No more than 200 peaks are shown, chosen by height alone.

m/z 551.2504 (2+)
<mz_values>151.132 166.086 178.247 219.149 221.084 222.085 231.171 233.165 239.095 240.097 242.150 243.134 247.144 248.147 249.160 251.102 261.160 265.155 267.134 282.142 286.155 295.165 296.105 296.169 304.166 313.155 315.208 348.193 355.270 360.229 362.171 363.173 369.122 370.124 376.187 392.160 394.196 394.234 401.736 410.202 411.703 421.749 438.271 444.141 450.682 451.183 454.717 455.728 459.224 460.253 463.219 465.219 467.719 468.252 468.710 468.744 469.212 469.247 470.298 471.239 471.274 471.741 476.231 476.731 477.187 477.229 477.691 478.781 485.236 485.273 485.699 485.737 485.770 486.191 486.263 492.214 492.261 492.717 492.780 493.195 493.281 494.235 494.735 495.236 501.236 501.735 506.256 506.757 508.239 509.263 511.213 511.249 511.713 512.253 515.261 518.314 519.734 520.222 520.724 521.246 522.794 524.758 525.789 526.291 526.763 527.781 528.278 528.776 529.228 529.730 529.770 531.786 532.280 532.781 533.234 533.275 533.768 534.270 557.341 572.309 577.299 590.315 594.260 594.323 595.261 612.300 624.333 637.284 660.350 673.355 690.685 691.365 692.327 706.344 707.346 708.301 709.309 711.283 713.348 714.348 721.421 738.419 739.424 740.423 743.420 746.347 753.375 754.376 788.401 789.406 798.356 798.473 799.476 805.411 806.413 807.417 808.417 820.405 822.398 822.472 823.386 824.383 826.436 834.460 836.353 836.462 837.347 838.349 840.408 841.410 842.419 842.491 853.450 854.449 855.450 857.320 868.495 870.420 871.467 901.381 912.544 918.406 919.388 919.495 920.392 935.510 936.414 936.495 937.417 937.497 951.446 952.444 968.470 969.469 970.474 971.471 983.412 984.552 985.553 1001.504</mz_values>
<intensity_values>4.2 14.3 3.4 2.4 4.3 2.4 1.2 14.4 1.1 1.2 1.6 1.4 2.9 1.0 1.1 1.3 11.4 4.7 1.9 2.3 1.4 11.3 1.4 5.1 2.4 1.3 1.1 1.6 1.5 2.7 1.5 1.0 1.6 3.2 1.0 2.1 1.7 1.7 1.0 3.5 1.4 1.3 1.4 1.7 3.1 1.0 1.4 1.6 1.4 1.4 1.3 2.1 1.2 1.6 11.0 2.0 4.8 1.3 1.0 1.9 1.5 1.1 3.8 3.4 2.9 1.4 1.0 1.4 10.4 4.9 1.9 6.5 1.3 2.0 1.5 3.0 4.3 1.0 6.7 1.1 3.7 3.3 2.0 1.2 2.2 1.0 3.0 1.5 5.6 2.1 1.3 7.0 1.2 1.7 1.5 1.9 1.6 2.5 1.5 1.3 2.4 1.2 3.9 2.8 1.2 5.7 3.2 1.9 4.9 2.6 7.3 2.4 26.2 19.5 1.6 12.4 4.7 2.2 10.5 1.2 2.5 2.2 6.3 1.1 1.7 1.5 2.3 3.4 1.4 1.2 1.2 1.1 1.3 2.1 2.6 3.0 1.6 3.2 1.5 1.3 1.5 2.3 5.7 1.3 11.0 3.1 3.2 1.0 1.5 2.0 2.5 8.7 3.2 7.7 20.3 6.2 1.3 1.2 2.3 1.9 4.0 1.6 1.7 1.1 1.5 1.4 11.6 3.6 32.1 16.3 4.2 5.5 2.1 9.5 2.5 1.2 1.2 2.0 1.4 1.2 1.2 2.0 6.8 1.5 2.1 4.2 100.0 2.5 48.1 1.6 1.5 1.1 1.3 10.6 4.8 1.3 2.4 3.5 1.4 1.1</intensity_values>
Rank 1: MYGIENEVF
Probability correct: 99%
Next best: none in contention
PTMs: none | Formula: C50H72N10O16S | Calculated monoisotopic mass: 1100.4848 Da | Explained intensity: 27% | Bond coverage: 5 of 8 | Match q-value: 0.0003 | From protein: L-lactate dehydrogenase B chain (LDHB, P07195) | Precursor neutral mass: 1100.486 Da
Annotation: y1 = 166.086, y2 = 265.155, y3 = 394.196, y4 = 508.239, y5 = 637.284, b4 = 465.219, b5 = 594.260, b6 = 708.301, b7 = 837.347, b8 = 936.414, y3-H2O = 376.187, b8-H2O = 918.406, b8-NH3 = 919.388, int(YGIE) = 463.219, b5 isotope = 595.261, b6 isotope = 709.309, b7 isotope = 838.349, b8-NH3 isotope = 920.392, b8 isotope = 937.417
Probably co-isolated: VFDPKVFTF [z=2] - b2 = 247.144, y2 = 267.134, b3 = 362.171, b4 = 459.224, y6 = 738.419, y7 = 853.450

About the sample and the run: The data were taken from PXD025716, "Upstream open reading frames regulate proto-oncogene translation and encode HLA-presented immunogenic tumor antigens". The sample was obtained from Homo sapiens. The sample: material: CD34-enriched hematopoietic progenitor cells from mobilized blood; clinical group: benign (no hematological malignancy); extract: HLA class I peptides (W6/32 immunoaffinity); method: nano-LC-MS/MS, Orbitrap Fusion Lumos, CID, positive. These peptides were analyzed without prior protease digestion. How were the ions fragmented? By CID.